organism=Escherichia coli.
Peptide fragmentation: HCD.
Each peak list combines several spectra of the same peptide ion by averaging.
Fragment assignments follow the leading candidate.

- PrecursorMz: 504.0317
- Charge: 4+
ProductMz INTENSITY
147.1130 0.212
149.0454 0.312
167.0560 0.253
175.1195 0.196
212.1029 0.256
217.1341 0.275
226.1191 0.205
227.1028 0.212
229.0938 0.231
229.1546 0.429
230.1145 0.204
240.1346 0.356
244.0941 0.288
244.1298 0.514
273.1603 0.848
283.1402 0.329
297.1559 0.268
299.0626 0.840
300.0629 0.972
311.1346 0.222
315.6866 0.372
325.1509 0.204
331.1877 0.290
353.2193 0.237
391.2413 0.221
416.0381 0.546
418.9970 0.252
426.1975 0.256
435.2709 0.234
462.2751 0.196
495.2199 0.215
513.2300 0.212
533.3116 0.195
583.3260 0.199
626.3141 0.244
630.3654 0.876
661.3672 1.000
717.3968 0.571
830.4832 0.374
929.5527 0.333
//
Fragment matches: {"y1 +K": 147.1130, "y3 +LM": 391.2413, "y4 +A": 462.2751, "y5 +A": 533.3116, "y6 +P": 630.3654, "y6 2+": 315.6866, "y7 +S": 717.3968, "y8 +L": 830.4832, "y9 +V": 929.5527, "b2 +EN": 244.0941, "b3-H2O": 325.1509, "b4-H2O": 426.1975, "b5-H2O": 513.2300, "b6-H2O": 626.3141, "internal GNG": 229.0938, "internal PAA": 240.1346, "internal PAAL": 353.2193}
Candidates, best first:
1. ENVTSIIGNGVVLSPAALMK	0.90
Calculated monoisotopic mass: 2012.0976 Da
Bonds covered: 9 of 19
Source protein: Adenylosuccinate synthetase (purA, P0A7D4)
Location: 63-82
Species: Escherichia coli
Residues whose order the peaks leave open: E1-N2, V3-V11, L18-M19